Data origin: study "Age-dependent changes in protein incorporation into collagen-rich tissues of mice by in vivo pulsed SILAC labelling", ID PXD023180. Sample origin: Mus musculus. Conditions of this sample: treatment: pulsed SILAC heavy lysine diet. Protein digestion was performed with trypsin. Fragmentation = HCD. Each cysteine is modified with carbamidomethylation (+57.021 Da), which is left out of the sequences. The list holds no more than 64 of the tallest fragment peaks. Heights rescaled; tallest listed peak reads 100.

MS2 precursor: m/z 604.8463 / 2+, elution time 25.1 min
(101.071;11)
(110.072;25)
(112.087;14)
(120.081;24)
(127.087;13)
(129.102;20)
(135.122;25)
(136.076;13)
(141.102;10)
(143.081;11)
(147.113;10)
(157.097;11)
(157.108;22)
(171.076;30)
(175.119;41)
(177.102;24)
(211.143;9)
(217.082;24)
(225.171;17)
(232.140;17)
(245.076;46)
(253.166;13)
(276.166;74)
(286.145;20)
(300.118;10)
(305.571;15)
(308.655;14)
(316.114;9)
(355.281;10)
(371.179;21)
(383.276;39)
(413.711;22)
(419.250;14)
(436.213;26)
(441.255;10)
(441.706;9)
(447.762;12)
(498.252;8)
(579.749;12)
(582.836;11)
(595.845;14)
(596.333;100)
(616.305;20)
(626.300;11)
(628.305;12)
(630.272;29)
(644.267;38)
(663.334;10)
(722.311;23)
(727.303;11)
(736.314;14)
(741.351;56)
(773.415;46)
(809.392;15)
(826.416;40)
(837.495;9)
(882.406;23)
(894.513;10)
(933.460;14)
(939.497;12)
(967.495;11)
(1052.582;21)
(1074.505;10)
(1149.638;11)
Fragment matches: 101.071 is imm. Q | 112.087 is imm. R-NH3 | 157.108 is y1-H2O | 175.119 is y1 | 253.166 is b2-NH3 | 355.281 is a3 | 383.276 is b3 | 413.711 is y7 2+ | 595.845 is precursor-H2O 2+ | 596.333 is precursor-NH3 2+ | 809.392 is y7-NH3 | 826.416 is y7 | 939.497 is y8 | 1052.582 is y9
Possible sequences:
- RLLPPTQNNR - 75%
- none of these - 25%
Precursor neutral mass: 1207.678 Da